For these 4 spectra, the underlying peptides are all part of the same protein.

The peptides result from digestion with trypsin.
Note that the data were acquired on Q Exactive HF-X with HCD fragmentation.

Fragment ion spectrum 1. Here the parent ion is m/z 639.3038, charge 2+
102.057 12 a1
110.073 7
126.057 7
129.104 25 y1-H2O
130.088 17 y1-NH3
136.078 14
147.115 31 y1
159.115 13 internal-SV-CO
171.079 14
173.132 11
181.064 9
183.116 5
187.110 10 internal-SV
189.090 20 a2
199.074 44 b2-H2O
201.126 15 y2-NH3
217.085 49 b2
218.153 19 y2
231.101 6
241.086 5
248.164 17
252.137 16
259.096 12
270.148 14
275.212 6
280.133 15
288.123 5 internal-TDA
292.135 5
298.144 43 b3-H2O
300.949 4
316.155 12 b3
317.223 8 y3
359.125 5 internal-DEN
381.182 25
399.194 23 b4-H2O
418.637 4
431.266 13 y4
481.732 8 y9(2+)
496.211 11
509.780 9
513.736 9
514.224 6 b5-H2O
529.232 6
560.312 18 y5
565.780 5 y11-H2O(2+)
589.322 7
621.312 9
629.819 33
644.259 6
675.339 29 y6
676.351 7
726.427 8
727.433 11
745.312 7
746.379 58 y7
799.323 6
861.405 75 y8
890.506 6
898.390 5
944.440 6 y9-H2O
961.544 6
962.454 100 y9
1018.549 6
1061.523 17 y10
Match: ESVTDADENVAK
Conf.: almost certain
Also possible: n/a

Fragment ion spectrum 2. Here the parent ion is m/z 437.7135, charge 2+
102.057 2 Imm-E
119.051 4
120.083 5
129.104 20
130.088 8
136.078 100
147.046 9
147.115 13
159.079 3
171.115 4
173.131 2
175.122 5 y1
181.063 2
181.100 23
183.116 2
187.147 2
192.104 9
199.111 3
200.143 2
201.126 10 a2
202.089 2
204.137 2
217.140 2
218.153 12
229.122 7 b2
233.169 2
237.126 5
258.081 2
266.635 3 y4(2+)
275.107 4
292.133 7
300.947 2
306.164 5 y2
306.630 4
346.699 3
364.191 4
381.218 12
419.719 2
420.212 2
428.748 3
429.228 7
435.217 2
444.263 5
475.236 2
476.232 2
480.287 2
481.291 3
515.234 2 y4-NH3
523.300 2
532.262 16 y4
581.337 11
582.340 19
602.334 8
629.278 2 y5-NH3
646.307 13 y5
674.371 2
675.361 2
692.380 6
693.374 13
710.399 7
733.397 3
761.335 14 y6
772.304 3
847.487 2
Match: IDNPEMR
Conf.: almost certain
Also possible: n/a

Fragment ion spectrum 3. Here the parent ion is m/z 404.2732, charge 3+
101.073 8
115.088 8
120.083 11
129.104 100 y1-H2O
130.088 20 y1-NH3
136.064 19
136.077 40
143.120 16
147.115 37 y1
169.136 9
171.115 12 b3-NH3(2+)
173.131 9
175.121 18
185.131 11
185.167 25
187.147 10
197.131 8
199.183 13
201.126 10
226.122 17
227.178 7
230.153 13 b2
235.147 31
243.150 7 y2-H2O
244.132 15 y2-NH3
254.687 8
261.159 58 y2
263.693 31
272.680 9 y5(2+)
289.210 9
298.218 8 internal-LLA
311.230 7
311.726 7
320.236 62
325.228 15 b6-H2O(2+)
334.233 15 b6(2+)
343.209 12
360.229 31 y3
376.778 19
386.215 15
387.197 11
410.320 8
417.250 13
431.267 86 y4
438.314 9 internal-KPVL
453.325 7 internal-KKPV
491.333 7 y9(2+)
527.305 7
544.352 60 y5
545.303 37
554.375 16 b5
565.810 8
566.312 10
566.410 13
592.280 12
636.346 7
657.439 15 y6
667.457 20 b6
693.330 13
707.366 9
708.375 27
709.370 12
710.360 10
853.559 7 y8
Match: TKKPVLLAVNK
Conf.: almost certain
Also possible: n/a

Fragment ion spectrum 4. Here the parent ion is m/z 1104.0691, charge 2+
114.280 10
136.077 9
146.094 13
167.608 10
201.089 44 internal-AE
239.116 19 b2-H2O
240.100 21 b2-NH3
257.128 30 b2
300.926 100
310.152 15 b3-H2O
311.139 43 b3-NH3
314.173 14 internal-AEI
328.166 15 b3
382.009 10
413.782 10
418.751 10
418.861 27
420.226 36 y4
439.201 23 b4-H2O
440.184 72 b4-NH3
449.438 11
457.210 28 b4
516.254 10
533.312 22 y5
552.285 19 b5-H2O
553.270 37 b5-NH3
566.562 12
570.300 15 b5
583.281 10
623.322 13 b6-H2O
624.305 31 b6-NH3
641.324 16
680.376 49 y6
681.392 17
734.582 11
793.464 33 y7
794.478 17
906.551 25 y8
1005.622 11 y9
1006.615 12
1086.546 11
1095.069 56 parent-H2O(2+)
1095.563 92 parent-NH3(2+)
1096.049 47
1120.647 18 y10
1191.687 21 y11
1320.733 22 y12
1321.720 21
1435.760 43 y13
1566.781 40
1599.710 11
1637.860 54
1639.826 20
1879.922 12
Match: QQAEIAMDEADVIIFITSGR
Conf.: almost certain
Also possible: n/a

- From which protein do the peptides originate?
  GTPase Der (der, A0AAW9K6Y2, Carnobacterium maltaromaticum).

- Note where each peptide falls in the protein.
  QQAEIAMDEADVIIFITSGR (74-93), ESVTDADENVAK (94-105), TKKPVLLAVNK (110-120), IDNPEMR (121-127).

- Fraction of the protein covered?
  11% (50 of 437 residues).